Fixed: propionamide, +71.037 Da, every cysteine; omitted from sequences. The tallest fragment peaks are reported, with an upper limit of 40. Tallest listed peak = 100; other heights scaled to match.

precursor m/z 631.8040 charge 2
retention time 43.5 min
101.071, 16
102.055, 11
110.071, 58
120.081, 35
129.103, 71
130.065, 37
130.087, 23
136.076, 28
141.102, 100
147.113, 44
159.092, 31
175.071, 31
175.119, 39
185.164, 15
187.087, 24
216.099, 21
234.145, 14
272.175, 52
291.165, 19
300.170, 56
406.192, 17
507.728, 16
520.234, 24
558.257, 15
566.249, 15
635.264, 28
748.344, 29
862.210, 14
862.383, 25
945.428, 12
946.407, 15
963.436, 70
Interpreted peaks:
mz,ion
129.103,y1-H2O
130.087,y1-NH3
147.113,y1
159.092,immonium W
216.099,internal TN
234.145,y2
272.175,a2
291.165,y3
300.170,b2
406.192,y4
520.234,y5
566.249,y10-H2O(2+)
635.264,y6
748.344,y7
862.383,y8
945.428,y9-H2O
946.407,y9-NH3
963.436,y9
Proposed peptides:
* IWTNIDNDGSK (prob. 99%)
Modified residues: none | Elemental formula: C54H83N15O20 | Error: -0.3 ppm | Explained intensity: 56% | Backbone bonds with an ion: 9 of 10 | Taxon: Bos taurus | Precursor neutral mass: 1261.593 Da | Order taken from the database: I1-W2

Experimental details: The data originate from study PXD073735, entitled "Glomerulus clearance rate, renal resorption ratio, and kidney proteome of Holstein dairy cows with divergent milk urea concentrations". Species sampled: Bos taurus. Conditions of this sample: strain: German Holstein; material: kidney cortex and medulla; medium: total mixed ration, 15% crude protein. Digestion of the proteins employed trypsin. Recorded on Q Exactive HF.